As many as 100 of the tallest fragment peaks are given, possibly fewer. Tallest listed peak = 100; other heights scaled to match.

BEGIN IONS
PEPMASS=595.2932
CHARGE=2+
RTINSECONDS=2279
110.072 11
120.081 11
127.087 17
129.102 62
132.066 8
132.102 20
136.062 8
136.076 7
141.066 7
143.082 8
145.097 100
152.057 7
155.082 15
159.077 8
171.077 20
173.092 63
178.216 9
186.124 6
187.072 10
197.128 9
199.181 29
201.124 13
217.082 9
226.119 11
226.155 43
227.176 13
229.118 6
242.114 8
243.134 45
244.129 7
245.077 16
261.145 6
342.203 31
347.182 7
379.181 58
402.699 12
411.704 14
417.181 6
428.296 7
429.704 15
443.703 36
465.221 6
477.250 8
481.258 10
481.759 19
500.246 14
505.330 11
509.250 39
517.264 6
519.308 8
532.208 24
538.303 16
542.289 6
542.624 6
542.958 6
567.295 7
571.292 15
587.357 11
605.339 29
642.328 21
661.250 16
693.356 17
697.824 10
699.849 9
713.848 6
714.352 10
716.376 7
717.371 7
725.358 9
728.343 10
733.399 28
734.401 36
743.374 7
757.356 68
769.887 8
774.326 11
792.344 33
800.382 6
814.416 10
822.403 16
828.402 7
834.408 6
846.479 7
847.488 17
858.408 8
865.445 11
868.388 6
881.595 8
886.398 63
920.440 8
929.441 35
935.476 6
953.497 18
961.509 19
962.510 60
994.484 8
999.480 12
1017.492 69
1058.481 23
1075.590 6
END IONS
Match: TAPKPTM[Oxidation]ADEL, 99%
Modifications: oxidation on M7; Monoisotopic mass: 1188.5696 Da; Share of listed intensity explained: 37%; Backbone bonds with an ion: 7 of 10; Species: Homo sapiens; Neutral mass: 1188.572 Da
Annotated peaks: y1 = 132.102 | y2 = 261.145 | y7 = 792.344 | y8 = 920.440 | y9 = 1017.492 | y9^2 = 509.250 | b2 = 173.092 | b7 = 743.374 | b8 = 814.416 | b9 = 929.441 | b9^2 = 465.221 | b10 = 1058.481 | y2-18 = 243.134 | y7-64 = 728.343 | y7-18 = 774.326 | y9-64 = 953.497 | y9-18 = 999.480 | y9-64^2 = 477.250 | y9-18^2 = 500.246 | b2-18 = 155.082 | b9-64 = 865.445 | b10-64 = 994.484 | a2 = 145.097 | internal PTM[Oxidation]A = 417.181 | internal PTM[Oxidation]AD = 532.208 | internal PKPTM[Oxidation] = 571.292 | internal PKPTM[Oxidation]A = 642.328 | internal PTM[Oxidation]ADE = 661.250

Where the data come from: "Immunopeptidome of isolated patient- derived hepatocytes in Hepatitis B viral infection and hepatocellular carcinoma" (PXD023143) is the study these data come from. The sample analysed here came from Homo sapiens. Conditions of this sample: extract: HLA-I bound peptides (immunoprecipitation). No protease was used to prepare these peptides. Instrument: Orbitrap Fusion Lumos (fragmentation by HCD).